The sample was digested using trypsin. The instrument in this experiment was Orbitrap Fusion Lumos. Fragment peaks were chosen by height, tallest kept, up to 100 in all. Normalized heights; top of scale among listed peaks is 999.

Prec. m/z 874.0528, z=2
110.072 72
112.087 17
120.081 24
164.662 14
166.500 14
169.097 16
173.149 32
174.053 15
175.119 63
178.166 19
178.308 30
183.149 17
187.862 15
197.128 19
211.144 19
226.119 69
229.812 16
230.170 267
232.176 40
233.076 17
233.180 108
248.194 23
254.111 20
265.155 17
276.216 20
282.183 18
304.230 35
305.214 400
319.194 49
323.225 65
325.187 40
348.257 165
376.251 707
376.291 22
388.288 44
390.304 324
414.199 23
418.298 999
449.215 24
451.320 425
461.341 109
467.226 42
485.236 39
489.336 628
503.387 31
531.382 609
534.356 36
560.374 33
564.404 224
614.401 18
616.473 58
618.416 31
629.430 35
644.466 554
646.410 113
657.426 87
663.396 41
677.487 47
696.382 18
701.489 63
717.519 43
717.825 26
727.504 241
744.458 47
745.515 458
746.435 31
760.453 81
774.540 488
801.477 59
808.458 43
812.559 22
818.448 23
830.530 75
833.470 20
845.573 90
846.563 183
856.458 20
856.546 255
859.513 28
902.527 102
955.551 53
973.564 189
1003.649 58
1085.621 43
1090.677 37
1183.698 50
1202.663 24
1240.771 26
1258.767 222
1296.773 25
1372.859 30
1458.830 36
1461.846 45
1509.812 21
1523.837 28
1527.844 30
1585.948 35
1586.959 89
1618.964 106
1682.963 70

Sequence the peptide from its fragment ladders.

For precursor m/z 874.0528 and charge 2+: neutral mass 1746.091 Da.

The y ladder begins at 19.018 (water plus a proton) and is read from the C-terminus:
y1 451.320: +432.302 = K(+304.21)
y2 564.404: +113.084 = L/I
y3 677.487: +113.083 = L/I
y4 774.540: +97.053 = P
y5 845.573: +71.033 = A
y7 1003.649: +158.076 = a gap, perhaps A + S, or G + T
y8 1090.677: +87.028 = S
y10 1258.767: +168.090 = a gap, perhaps A + P
The last y ion falls 488.33 short of MH+, which corresponds to a gap, perhaps A + L/I, after taking off the terminal +304.21

b series read N-terminus first; origin at a proton (1.007):
b1 376.251: +375.244 = A with the terminal +304.21
b2 489.336: +113.085 = L/I
b4 657.426: +168.090 = a gap, perhaps A + P
b5 744.458: +87.032 = S
b6 801.477: +57.019 = G
b7 902.527: +101.050 = T
b8 973.564: +71.037 = A
b10 1183.698: +210.134 = a gap, perhaps L/I + P
b11 1296.773: +113.075 = L/I
Step from the last b ion to MH+ less water: 432.31 = K(+304.21)

Reading, N- to C-terminus: [+304.2071]-AL{168.090}SGTAPLLK[+304.2071] (unresolved stretches are given as masses). Mass does not tell L from I, so L stands for either.

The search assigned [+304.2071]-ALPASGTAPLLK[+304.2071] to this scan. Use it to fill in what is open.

168.090: PA, 168.090 by calculation
Whole peptide: calculated 1746.090 Da, measured 1746.091.

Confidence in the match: 0.99
Ion assignments: int LPA (282.18) | tag ion (305.21) | a1 (348.26) | b1 (376.25) | int PASGT (414.20) | y1 (451.32) | a2 (461.34) | int PASGTA (485.24) | b2 (489.34) | y2 (564.40) | a4 (629.43) | b4 (657.43) | y3 (677.49) | b5 (744.46) | y4 (774.54) | b6 (801.48) | y5 (845.57) | b7 (902.53) | b8-H2O (955.55) | b8 (973.56) | y7 (1003.65) | y8 (1090.68) | b10 (1183.70) | y10 (1258.77) | b11 (1296.77)